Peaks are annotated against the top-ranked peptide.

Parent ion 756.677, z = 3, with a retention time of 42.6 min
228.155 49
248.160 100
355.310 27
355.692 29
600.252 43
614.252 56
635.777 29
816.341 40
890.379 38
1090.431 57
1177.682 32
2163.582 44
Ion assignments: y2 +TK 248.160 | b10 1090.431 | b11^2 +H 614.252 | b15^2 816.341
Suggested sequence: MSGNGREWGDHAFGEFLETK
Posterior probability: 0.60

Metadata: Species sampled: Caulobacter vibrioides. Sample conditions: strain: NA1000 derivative; material: cells; extract: anti-FLAG co-immunoprecipitation after formaldehyde crosslinking. Cleaved with trypsin. MS/MS on Q Exactive Plus, fragmentation by HCD.